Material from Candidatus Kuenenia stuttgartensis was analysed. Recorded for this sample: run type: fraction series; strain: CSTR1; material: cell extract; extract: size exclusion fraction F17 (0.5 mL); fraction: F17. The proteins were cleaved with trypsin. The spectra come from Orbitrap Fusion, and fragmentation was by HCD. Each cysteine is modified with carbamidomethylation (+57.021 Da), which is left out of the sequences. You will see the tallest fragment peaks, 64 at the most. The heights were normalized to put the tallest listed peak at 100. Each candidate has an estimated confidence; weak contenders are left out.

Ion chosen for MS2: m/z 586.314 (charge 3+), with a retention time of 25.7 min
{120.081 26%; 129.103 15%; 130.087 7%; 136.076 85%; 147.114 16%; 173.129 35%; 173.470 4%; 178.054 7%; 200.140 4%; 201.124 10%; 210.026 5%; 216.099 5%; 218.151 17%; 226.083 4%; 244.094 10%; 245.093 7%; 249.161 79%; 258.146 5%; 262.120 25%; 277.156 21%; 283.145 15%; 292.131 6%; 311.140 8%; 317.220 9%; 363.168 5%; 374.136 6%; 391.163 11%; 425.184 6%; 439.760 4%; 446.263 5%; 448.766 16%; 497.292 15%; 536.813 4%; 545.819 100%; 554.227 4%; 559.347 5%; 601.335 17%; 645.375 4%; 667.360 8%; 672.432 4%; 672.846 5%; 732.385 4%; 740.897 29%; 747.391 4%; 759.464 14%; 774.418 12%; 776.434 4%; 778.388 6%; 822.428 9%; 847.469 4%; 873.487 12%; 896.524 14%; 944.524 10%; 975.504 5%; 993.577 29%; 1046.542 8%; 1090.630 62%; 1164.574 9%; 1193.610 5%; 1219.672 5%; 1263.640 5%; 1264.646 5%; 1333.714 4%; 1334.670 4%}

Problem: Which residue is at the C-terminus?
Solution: Lysine [K].

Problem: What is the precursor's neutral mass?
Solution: In daltons, 1755.920, from (m/z − 1.00728) × 3.

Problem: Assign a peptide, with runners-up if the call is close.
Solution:
#1 IYFNEPPHSILEVAK: high, 99%

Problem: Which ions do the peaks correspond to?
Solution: {"120.08": "immonium F", "129.10": "y1-H2O+", "130.09": "y1-NH3+", "136.08": "immonium Y", "147.11": "y1+", "200.14": "y2-H2O+", "201.12": "y2-NH3+", "216.10": "int(NE-CO)", "218.15": "y2+", "226.08": "int(NE-H2O)", "244.09": "int(NE)", "249.16": "a2+", "262.12": "int(FN)", "277.16": "b2+", "283.15": "int(YF-CO)", "311.14": "int(YF)", "317.22": "y3+", "391.16": "int(FNE)", "425.18": "int(YFN)", "439.76": "y8-H2O++", "446.26": "y4+", "448.77": "y8++", "497.29": "y9++", "536.81": "y10-H2O++", "545.82": "y10++", "554.23": "int(YFNE)", "559.35": "y5+", "601.34": "y11-H2O++", "645.38": "int(PPHSIL)", "667.36": "y12++", "672.43": "y6+", "732.39": "y13-NH3++", "740.90": "y13++", "759.46": "y7+", "822.43": "y14++", "896.52": "y8+", "993.58": "y9+", "1090.63": "y10+", "1219.67": "y11+", "1333.71": "y12+"}

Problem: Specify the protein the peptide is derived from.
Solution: LL-diaminopimelate aminotransferase (dapC, Q1Q3U7, Kuenenia stuttgartiensis), residues 212 to 226.

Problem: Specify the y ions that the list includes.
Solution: y1, y2, y3, y4, y5, y6, y7, y8, y9, y10, y11, y12, y13 and y14.

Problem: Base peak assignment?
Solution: The ion y10++ accounts for m/z 545.819: the last 10 residues (PPHSILEVAK), charge 2+.